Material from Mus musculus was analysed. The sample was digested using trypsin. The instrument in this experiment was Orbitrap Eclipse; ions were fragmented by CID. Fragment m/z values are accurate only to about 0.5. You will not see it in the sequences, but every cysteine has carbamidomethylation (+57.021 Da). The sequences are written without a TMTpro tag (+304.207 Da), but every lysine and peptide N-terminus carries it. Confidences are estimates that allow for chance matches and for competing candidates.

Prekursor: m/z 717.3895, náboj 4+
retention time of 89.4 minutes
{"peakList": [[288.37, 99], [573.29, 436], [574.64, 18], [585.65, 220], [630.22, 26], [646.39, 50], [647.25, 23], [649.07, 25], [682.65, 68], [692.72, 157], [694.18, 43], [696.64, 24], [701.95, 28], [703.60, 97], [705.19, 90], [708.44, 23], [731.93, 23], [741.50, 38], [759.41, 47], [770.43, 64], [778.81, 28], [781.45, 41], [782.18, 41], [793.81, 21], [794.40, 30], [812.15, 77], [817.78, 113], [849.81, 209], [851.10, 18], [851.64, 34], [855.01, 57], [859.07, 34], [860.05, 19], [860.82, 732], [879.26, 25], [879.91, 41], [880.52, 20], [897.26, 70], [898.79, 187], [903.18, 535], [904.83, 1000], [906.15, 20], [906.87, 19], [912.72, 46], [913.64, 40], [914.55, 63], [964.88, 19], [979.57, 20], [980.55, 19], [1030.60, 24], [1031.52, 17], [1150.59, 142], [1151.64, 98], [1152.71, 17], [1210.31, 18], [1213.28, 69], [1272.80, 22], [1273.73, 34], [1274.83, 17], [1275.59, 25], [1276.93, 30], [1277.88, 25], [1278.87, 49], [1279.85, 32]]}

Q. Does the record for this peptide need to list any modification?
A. Nope.

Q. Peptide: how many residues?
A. A total of 20 residues.

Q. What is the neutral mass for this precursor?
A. 2865.529 Da, where the mass equals 4 times (m/z − 1.00728).

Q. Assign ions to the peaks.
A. 288.37 = y2, 646.39 = y6, 759.41 = y7, 979.57 = y9, 1150.59 = y11, 849.81 = y13²⁺, 585.65 = b7²⁺, 859.07 = b9²⁺, 573.29 = b9³⁺, 703.60 = b13³⁺, 817.78 = b17³⁺, 860.82 = b18³⁺, 647.25 = y6 M+1

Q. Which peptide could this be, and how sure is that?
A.
  EAFRVFDKDGNGYISAAELR (prob. 99%)

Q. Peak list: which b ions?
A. b7, b9, b13, b17 and b18.

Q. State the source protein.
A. Calmodulin-1 (Calm1, P0DP26), residues 88 to 107 (not unique: other genes encoding it, 1).

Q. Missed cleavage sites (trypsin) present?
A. Missed after R4 and K8; count 2.